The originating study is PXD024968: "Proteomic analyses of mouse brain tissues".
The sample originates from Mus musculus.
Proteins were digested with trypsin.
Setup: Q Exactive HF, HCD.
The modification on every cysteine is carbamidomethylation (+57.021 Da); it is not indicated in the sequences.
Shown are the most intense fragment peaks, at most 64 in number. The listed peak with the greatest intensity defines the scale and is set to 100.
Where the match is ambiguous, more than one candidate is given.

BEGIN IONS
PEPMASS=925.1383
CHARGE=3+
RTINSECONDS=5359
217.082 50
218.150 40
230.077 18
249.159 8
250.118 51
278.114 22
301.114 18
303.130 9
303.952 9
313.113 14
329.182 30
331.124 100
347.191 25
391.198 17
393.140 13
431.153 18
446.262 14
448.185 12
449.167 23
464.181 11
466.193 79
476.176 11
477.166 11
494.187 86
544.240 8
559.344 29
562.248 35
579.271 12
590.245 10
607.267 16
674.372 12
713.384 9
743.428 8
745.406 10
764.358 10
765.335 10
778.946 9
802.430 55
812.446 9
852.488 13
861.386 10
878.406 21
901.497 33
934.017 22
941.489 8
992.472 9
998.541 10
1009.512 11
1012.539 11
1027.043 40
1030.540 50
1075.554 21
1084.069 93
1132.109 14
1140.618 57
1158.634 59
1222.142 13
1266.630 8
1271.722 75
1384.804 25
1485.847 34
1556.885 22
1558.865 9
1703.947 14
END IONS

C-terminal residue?
Lysine, symbol K.

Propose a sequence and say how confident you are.
TDNYINGEYFATIIKEVGADLVEAK - 99%

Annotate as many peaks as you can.
b3+ (331.124), y20++ (1084.069), b4+ (494.187), a4+ (466.193), y12+ (1271.722), y11+ (1158.634), y21++ (1140.618), y8+ (802.430), internal NY-CO (250.118), y10+ (1030.540), b2+ (217.082), y19++ (1027.043), y2+ (218.150), y14+ (1485.847), y9+ (901.497), y3-H2O+ (329.182), y5+ (559.344), y3+ (347.191), y13+ (1384.804), y15+ (1556.885), internal NY (278.114), y17++ (934.017), y20-NH3++ (1075.554), internal DN (230.077), internal NGE (301.114), internal NYI (391.198), b5+ (607.267), y4+ (446.262), b3-H2O+ (313.113), y16+ (1703.947), y22++ (1222.142), y16++ (852.488), internal DNY (393.140), y6+ (674.372), y10-H2O+ (1012.539), b4-H2O+ (476.176), internal NGEY (464.181), b4-NH3+ (477.166), b5-NH3+ (590.245), y18++ (998.541), y7+ (745.406), y15++ (778.946), a3+ (303.130), y14++ (743.428)

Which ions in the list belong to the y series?
y2, y3, y4, y5, y6, y7, y8, y9, y10, y11, y12, y13, y14, y15, y16, y17, y18, y19, y20, y21 and y22.

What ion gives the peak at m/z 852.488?
Peak m/z 852.488 -> y16++: the last 16 residues (FATIIKEVGADLVEAK), charge 2+.